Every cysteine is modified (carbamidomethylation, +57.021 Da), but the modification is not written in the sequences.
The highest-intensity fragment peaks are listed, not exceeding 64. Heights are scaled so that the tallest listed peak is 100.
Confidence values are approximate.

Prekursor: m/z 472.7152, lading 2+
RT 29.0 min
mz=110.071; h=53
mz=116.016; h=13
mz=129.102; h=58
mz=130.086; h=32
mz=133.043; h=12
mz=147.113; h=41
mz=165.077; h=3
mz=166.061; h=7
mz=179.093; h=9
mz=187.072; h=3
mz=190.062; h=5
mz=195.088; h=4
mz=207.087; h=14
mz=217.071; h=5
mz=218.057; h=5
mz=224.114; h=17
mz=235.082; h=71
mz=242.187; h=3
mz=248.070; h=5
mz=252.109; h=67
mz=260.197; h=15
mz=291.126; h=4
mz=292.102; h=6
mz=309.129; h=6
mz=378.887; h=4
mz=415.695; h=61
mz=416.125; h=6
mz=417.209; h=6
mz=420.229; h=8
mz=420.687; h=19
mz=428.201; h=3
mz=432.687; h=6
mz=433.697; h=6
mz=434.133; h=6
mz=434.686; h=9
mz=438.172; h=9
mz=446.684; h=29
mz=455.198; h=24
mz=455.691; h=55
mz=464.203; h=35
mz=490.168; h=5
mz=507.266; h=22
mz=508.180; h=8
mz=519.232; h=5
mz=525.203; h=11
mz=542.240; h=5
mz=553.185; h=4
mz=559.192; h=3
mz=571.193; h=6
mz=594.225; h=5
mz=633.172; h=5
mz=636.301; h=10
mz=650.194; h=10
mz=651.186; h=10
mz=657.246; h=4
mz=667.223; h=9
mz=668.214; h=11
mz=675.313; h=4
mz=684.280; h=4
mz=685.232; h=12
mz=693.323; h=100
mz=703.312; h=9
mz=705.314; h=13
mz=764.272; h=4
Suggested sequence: HNGTVECK, probability 0.80; else NHGTVECK, probability 0.10
These differ by one swap of neighbours.
Assignments for the first candidate:
m/z 693.323: y6+
m/z 235.082: b2-NH3+
m/z 252.109: b2+
m/z 129.102: y1-H2O+
m/z 110.071: immonium H
m/z 147.113: y1+
m/z 464.203: precursor-NH3++
m/z 130.086: y1-NH3+
m/z 224.114: a2+
m/z 133.043: immonium C(cam)
m/z 636.301: y5+
m/z 309.129: b3+
m/z 292.102: b3-NH3+
m/z 675.313: y6-H2O+

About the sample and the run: The analysed material came from Mus musculus. Protease for the digest: trypsin. Instrument: Orbitrap Exploris 480 (fragmentation by HCD).